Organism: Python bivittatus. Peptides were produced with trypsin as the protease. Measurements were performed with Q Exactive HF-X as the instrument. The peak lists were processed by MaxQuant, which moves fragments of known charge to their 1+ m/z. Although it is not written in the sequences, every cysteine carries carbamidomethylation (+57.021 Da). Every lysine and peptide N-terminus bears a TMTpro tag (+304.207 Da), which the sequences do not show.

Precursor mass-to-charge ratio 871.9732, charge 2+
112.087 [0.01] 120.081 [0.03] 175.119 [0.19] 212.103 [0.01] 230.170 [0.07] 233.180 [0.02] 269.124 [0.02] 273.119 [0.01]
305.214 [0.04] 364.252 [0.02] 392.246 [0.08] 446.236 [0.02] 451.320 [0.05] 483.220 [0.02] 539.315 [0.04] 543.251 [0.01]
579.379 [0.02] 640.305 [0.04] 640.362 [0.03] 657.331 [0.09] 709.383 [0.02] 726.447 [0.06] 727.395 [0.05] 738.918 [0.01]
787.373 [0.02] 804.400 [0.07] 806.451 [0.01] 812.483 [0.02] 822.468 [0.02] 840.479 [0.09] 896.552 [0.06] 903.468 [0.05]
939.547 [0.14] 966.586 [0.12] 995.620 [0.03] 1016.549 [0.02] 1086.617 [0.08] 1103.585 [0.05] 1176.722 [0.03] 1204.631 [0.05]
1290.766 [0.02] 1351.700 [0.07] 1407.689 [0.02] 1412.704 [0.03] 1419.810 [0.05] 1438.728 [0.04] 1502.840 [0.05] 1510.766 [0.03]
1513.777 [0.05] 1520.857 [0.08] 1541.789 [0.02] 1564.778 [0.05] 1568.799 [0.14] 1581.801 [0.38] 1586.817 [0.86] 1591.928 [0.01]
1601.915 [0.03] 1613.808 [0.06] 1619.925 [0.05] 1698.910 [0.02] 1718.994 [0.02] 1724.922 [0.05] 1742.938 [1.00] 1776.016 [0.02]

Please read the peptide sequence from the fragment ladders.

At charge 2+, a precursor m/z of 871.9732 gives a neutral mass of 1741.932 Da.

Beginning at water plus a proton (19.018), read the y ions from the C-terminus:
y1 175.119: +156.101 = R
y(n) 446.236: +271.117 = perhaps D + R (order unknown)
y(n) 657.331: +211.095 = perhaps N + P (order unknown)
y(n) 804.400: +147.069 = F
y(n) 903.468: +99.068 = V
y(n) 1016.549: +113.081 = L/I
y(n) 1103.585: +87.036 = S
y(n) 1204.631: +101.046 = T
y(n) 1351.700: +147.069 = F
Interval from the last y ion to the full peptide (MH+): 391.24 = S with the terminal +304.21

Reading from the N-terminal end, the b series starts at a proton (1.007):
b1 392.246: +391.239 = S with the terminal +304.21
b2 539.315: +147.069 = F
b3 640.362: +101.047 = T
b4 727.395: +87.033 = S
b5 840.479: +113.084 = L/I
b6 939.547: +99.068 = V
b7 1086.617: +147.070 = F

These steps get as far as SFTSLVF<gap 211.095><gap 271.117>R, leaving the gaps open. L = Leu or Ile.

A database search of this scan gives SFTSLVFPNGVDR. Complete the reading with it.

Gap 211.095 -> PN (211.096)
Gap 271.117 -> GVD (271.117)
The peptide's calculated mass is 1741.932 Da.

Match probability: 99%
Peak identities:
- 1742.938: p
- 175.119: y1
- 939.547: b6
- 657.331: y6
- 840.479: b5
- 1086.617: b7
- 392.246: b1
- 1351.700: y12
- 804.400: y7
- 727.395: b4
- 1103.585: y10
- 1204.631: y11
- 903.468: y8
- 305.214: tag ion
- 640.305: y6-NH3
- 539.315: b2
- 640.362: b3
- 120.081: imm. F
- 787.373: y7-NH3
- 1016.549: y9
- 822.468: b5-H2O
- 812.483: a5
- 446.236: y4
- 483.220: int(PNGVD)
- 364.252: a1
- 709.383: b4-H2O
- 269.124: int(PNG)
- 543.251: y5-NH3
- 112.087: imm. R-NH3
- 273.119: y2-NH3